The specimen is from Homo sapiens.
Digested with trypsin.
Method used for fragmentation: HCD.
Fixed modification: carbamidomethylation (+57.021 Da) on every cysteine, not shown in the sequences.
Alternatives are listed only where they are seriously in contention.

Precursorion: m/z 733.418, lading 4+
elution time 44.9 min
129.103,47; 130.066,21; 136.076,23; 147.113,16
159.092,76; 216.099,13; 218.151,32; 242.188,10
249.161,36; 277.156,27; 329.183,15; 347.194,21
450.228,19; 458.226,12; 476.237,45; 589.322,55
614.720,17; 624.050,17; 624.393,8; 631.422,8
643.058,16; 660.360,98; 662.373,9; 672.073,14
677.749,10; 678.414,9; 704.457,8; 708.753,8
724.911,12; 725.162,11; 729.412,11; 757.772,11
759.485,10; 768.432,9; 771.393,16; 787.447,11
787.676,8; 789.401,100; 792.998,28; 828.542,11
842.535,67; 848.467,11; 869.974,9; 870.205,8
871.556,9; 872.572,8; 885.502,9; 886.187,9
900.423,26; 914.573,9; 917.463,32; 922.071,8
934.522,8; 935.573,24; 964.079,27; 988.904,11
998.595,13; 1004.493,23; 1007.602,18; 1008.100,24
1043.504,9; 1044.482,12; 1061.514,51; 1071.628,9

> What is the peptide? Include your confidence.
LYLKLQIVKRSLEVWGSQEALEEAK, almost certain, 99%

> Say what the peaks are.
129.103: y1-H2O
136.076: immonium Y
147.113: y1
159.092: immonium W
216.099: int. SQ
218.151: y2
242.188: int. LK
249.161: a2
277.156: b2
329.183: y3-H2O
347.194: y3
450.228: y8-H2O(2+)
458.226: y4-H2O
476.237: y4
589.322: y5
624.050: b15(3+)
631.422: b5
643.058: b16(3+)
660.360: y6
672.073: b17(3+)
757.772: b19(3+)
759.485: b6
771.393: y7-H2O
789.401: y7
792.998: b13(2+)
842.535: b14(2+)
872.572: b7
885.502: y23(3+)
917.463: y8
935.573: b15(2+)
964.079: b16(2+)
998.595: b17-H2O(2+)
1004.493: y9
1007.602: b17(2+)
1008.100: b17(2+) iso1
1043.504: y10-H2O
1044.482: y10-NH3
1061.514: y10
1071.628: b18(2+)

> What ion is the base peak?
For m/z 789.401, the assignment is y7: the last 7 residues (EALEEAK), charge 1+.

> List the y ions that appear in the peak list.
y1, y2, y3, y4, y5, y6, y7, y8, y9, y10 and y23.